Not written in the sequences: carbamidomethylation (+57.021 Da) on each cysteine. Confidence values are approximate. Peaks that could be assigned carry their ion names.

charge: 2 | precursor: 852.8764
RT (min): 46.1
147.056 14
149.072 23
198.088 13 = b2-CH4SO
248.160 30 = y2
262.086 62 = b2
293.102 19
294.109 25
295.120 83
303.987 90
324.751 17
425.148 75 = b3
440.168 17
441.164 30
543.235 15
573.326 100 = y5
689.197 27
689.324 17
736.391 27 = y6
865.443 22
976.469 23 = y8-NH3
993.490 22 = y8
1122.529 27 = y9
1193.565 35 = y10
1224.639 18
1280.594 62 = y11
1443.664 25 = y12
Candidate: M[Oxidation]NYSAEQEYPDLTK (almost certain, 99%)
Calculated mass: 1703.7349 Da | Intensity explained: 55% | Source protein: creatine kinase (ckbb, Q8AY63) | Residues: 12-25 | Species: Danio rerio | Residues whose order the peaks leave open: M1-N2, Q7-E8, P10-L12, T13-K14

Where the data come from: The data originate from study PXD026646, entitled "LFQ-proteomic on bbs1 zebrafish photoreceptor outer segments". Sample origin: Danio rerio. The sample: material: photoreceptor outer segments (retina); genotype: wild type sibling; time: adult, 5 months; extract: sucrose gradient enriched outer segments. Enzyme used for proteolysis: trypsin. Mass spectrometer: Q Exactive HF. Fragmentation method: HCD.